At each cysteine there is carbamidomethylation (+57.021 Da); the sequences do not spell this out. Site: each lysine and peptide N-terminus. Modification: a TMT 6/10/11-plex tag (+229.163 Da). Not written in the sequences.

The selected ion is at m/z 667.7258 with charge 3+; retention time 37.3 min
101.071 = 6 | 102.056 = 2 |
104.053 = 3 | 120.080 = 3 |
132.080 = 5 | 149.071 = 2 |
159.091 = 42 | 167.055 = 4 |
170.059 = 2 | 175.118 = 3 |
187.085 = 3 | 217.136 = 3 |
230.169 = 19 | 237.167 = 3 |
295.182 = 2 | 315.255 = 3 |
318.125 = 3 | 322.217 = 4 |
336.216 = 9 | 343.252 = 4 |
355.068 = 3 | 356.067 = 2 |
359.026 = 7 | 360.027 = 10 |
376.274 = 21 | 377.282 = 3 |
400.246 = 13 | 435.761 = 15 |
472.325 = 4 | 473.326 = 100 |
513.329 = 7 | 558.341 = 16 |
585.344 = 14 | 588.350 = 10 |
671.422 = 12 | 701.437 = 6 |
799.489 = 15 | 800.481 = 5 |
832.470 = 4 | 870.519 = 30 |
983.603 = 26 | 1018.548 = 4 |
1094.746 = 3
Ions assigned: y1 +K = 376.274 | y2 +P = 473.326 | y2^2 = 237.167 | y3 +D = 588.350 | y4 +L = 701.437 | y5 +M = 832.470 | y6 +W = 1018.548 | b1 +I = 343.252 | b3 +NT = 558.341 | b4 +L = 671.422 | b5 +Q = 799.489 | b6 +A = 870.519 | b7 +L = 983.603 | a1 = 315.255 | internal WM = 318.125 | imm. Q = 101.071 | imm. M = 104.053 | imm. W = 159.091 | cleaved tag = 230.169
Sequences that fit: {"INTLQALWMLDPK": 0.99}
PTMs: only the fixed ones | Mass error: +1.1 ppm | Bond coverage: 11 of 12 | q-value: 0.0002 | Order taken from the database: N2-T3

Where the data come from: Organism(s): Gallus gallus. The proteins underwent trypsin digestion. MS instrument: Q Exactive Plus | fragmentation: HCD.